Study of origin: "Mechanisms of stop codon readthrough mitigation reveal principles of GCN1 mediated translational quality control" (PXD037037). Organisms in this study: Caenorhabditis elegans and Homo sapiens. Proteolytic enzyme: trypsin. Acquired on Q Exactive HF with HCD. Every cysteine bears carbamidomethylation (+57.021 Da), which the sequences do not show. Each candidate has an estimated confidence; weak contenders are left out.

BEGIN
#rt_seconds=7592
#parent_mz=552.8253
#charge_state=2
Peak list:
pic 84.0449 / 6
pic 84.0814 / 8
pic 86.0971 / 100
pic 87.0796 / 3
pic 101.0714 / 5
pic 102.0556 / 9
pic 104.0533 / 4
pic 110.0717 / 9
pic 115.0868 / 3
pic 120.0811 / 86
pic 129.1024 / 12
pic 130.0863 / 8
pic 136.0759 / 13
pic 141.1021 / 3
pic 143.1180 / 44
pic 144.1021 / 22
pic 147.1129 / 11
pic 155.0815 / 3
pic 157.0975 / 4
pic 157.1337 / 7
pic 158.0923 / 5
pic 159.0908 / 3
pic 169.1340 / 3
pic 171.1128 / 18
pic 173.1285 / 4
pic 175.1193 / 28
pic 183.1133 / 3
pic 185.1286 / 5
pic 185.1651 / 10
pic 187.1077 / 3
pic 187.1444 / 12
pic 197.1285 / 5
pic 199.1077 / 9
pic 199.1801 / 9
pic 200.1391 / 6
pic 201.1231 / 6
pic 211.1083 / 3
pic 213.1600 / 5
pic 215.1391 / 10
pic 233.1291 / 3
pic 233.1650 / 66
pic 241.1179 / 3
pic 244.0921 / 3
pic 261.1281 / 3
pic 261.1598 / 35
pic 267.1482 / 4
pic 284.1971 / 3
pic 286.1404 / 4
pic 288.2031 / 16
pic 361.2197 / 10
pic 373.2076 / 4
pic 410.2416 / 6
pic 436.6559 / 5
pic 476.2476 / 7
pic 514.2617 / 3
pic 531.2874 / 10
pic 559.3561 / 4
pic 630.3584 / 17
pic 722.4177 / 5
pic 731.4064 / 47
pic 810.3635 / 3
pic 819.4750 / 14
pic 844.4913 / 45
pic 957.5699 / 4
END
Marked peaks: 175.12 (y1), 288.20 (y2), 531.29 (y4), 630.36 (y5), 731.41 (y6), 844.49 (y7), 957.57 (y8), 261.16 (b2), 158.09 (y1-NH3), 514.26 (y4-NH3), 233.17 (a2), 173.13 (int TV-CO), 183.11 (int TV-H2O), 187.14 (int IT-CO), 197.13 (int IT-H2O), 201.12 (int TV), 215.14 (int IT), 244.09 (int NE), 84.04 (imm. E-H2O), 86.10 (imm. L/I), 102.06 (imm. E), 120.08 (imm. F)
Peptide call: FLITVNELR (prob. 0.99)
Calculated monoisotopic mass: 1103.6339 Da
Mass error: +1.9 ppm
Matched intensity: 63%
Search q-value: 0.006
Source protein: Domain of unknown function WSN domain-containing protein (CELE_Y116A8C.33, Q9U2S0)
Protein's organism: Caenorhabditis elegans
Precursor neutral mass: 1103.636 Da
Order not shown by the fragments: N6-E7